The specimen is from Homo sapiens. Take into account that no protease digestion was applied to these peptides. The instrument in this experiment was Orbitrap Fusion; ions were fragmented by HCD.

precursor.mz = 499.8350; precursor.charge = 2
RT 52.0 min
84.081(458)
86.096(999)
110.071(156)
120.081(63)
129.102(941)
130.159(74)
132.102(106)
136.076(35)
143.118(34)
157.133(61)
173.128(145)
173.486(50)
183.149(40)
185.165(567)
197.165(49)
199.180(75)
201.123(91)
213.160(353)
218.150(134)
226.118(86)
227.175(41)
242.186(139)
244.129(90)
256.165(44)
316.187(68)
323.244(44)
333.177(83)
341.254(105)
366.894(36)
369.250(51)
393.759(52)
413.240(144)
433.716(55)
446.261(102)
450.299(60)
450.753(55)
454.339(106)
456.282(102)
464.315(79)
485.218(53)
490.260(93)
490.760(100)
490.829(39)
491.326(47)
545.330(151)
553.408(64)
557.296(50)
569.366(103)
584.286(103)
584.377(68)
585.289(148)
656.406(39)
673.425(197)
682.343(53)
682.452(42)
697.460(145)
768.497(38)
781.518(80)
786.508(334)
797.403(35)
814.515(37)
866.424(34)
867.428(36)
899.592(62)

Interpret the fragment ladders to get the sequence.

For the precursor at m/z 499.8350 in charge state 2+, the neutral mass is 997.655 Da.

Take water plus a proton (19.018) as the start and read the y series from the C-terminus:
y2 218.150: +199.132 = a gap that fits A + K (order open)
y3 333.177: +115.027 = D
y4 446.261: +113.084 = L/I
y5 545.330: +99.069 = V
y6 673.425: +128.095 = K
y7 786.508: +113.083 = L/I
y8 899.592: +113.084 = L/I
The whole peptide (MH+) lies 99.07 above the last y ion, matching V

b ladder from the N-terminus, baseline proton = 1.007:
b2 213.160: +212.153 = a gap that fits L/I + V (order open)
b4 454.339: +241.179 = a gap that fits K + L/I (order open)
b5 553.408: +99.069 = V
b7 781.518: +228.110 = a gap that fits D + L/I, or E + V, or M + P (order open)
From: last b ion; to: whole peptide (MH+ - H2O); difference: 199.13 = a gap that fits A + K (order open)

Combined: VLLKVLD[gap 199.132]. These steps give only the mass of each gap. Mass does not tell L from I, so L stands for either.

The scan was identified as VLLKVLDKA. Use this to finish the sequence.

199.132 Da is KA, whose residues add up to 199.132.
The peptide's calculated mass is 997.654 Da.

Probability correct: 99%
Peak annotations: 218.150 is y(2), 333.177 is y(3), 446.261 is y(4), 545.330 is y(5), 673.425 is y(6), 786.508 is y(7), 393.759 is y(7)++, 899.592 is y(8), 450.299 is y(8)++, 213.160 is b(2), 454.339 is b(4), 553.408 is b(5), 781.518 is b(7), 201.123 is y(2)-NH3, 768.497 is y(7)-H2O, 185.165 is a(2), 490.829 is prec-H2O++, 199.180 is int. LL-CO, 227.175 is int. LL, 242.186 is int. LK, 244.129 is int. DK, 341.254 is int. LKV, 456.282 is int. KVLD, 84.081 is immonium K-NH3, 86.096 is immonium L/I, 491.326 is prec-H2O++ isotope
Probably co-isolated: SLM(ox)HVPPSL [z=2] - 132.102 is y(1), 316.187 is y(3), 413.240 is y(4), 485.218 is b(4), 584.286 is b(5)